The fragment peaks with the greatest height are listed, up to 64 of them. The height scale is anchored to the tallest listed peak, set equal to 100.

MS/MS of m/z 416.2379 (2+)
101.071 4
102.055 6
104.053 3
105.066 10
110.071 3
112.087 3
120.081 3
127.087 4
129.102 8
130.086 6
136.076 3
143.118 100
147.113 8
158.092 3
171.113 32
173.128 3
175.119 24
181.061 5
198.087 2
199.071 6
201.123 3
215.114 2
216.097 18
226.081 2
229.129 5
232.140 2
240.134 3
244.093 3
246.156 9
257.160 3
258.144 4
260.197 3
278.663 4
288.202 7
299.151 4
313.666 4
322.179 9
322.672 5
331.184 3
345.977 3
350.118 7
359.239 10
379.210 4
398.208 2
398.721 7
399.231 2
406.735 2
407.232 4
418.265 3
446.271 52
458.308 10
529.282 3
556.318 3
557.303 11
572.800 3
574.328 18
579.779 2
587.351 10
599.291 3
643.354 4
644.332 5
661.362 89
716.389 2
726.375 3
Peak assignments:
| m/z | ion |
|---|---|
| 175.119 | y1+ +R |
| 246.156 | y2+ +A |
| 359.239 | y3+ +L |
| 446.271 | y4+ +S |
| 574.328 | y5+ +Q |
| 661.362 | y6+ +S |
| 331.184 | y6++ |
| 171.113 | b2+ +GL |
| 258.144 | b3+ +S |
| 158.092 | y1-NH3+ |
| 229.129 | y2-NH3+ |
| 556.318 | y5-H2O+ |
| 557.303 | y5-NH3+ |
| 278.663 | y5-H2O++ |
| 643.354 | y6-H2O+ |
| 644.332 | y6-NH3+ |
| 322.179 | y6-H2O++ |
| 322.672 | y6-NH3++ |
| 379.210 | y7-NH3++ |
| 240.134 | b3-H2O+ |
| 143.118 | a2+ |
| 407.232 | precursor-H2O++ |
| 173.128 | int. LS-CO |
| 198.087 | int. SQ-H2O |
| 201.123 | int. LS |
| 216.097 | int. SQ |
| 101.071 | immonium Q |
| 112.087 | immonium R-NH3 |
First choice: GLSQSLAR
Estimated confidence: 0.99
Mods: none; Elemental formula: C34H62N12O12; Theoretical neutral mass: 830.4610 Da; Share of listed intensity explained: 73%; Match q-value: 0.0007; Protein's organism: Marchantia polymorpha; Measured neutral mass: 830.461 Da

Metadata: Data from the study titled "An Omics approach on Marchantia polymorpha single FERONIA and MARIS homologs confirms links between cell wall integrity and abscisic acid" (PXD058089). Species of origin: Marchantia polymorpha. Experimental condition: run type: fraction series; material: thallus with rhizoids; pooled conditions: Tak-1, Tak-2, Mpfer-1, Mpmri-1; extract: strong cation exchange fractionation; fraction: SCX fraction 8. Digestion was done with trypsin. Mass spectrometer: Q Exactive Plus. Fragmentation method: HCD.